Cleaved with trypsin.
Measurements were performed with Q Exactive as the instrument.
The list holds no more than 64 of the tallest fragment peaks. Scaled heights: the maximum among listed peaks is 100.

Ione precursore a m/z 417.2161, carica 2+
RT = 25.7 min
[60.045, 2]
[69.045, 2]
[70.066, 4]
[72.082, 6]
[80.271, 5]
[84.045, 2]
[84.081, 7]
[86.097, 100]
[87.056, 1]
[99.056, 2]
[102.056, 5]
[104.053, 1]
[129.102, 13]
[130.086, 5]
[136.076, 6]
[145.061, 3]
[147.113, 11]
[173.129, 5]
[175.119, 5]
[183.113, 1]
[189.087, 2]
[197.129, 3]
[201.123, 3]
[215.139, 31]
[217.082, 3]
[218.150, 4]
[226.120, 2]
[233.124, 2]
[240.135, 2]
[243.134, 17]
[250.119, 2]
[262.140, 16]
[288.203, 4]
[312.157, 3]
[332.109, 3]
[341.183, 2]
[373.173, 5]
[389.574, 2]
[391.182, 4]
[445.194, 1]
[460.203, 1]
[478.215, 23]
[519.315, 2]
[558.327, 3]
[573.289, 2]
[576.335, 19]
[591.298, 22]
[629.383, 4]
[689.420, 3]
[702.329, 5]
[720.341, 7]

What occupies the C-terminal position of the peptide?
That is lysine (K).

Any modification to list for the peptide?
No reportable modification.

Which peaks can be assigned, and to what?
| m/z | ion |
|---|---|
| 60.045 | Imm-S |
| 84.045 | Imm-E-18 |
| 84.081 | Imm-K-17 |
| 86.097 | Imm-L/I |
| 102.056 | Imm-E |
| 129.102 | y1-18 |
| 130.086 | y1-17 |
| 147.113 | y1 |
| 173.129 | internal IS-28 |
| 183.113 | internal IS-18 |
| 189.087 | internal SE-28 |
| 201.123 | internal IS |
| 215.139 | a2 |
| 217.082 | internal SE |
| 243.134 | b2 |
| 262.140 | y2 |
| 332.109 | internal SED |
| 373.173 | y3-18 |
| 391.182 | y3 |
| 445.194 | internal ISED |
| 460.203 | y4-18 |
| 478.215 | y4 |
| 573.289 | y5-18 |
| 591.298 | y5 |
| 702.329 | y6-18 |
| 720.341 | y6 |

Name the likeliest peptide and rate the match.
LEISEDK [99%]

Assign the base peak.
Peak at m/z 86.097, assigned Imm-L/I: the immonium ion of leucine or isoleucine.

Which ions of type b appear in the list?
b2.

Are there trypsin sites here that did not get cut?
No missed sites.

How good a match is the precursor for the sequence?
Calculated m/z: 417.2162; error: -0.2 ppm.